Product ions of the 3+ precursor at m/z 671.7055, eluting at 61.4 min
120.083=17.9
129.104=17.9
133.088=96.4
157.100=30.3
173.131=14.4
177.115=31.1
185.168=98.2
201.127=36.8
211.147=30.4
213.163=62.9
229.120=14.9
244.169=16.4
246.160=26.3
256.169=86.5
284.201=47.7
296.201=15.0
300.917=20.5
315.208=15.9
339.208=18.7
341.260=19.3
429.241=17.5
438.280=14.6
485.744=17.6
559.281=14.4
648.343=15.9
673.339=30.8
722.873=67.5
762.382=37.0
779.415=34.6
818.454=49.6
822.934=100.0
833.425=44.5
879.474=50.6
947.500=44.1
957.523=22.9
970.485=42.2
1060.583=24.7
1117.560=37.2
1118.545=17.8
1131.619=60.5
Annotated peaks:
246.160 → y(2)
762.382 → y(7)
833.425 → y(8)
970.485 → y(9)
485.744 → y(9)^2
1117.560 → y(10)
559.281 → y(10)^2
673.339 → y(12)^2
722.873 → y(13)^2
779.415 → y(14)^2
822.934 → y(15)^2
879.474 → y(16)^2
957.523 → y(18)^2
157.100 → b(2)
256.169 → b(3)
438.280 → b(5)-18
129.104 → a(2)
173.131 → LS-28 internal
201.127 → LS internal
229.120 → VE internal
429.241 → SIVE internal
120.083 → imm(F)
Assignment: VGVLSIVEVFHAAQSTEAR (0.99)
PTMs: none | Elemental formula: C89H145N25O28 | Theoretical neutral mass: 2012.0691 Da | Intensity explained: 53% | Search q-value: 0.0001 | Measured neutral mass: 2012.095 Da
Probable second peptide in the scan: LVALEGLAFDAPK, 2+, precursor 672.39. Ions: b(2) 213.163, y(2) 244.169, b(3) 284.201, y(3) 315.208, y(6) 648.343, y(8) 818.454, y(9) 947.500, y(10) 1060.583, y(11) 1131.619

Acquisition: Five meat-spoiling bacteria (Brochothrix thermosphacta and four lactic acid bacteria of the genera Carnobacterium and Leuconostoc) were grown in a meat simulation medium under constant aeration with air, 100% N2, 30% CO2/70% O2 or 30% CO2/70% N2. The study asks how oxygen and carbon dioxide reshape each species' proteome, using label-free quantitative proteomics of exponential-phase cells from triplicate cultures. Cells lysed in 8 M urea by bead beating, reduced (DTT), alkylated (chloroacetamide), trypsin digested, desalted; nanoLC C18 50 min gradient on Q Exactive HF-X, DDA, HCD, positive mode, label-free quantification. Conditions of this sample: material: bacterial cells; medium: meat simulation medium; time: exponential growth phase. The proteins had been digested by trypsin. Acquisition: HCD on Q Exactive HF-X.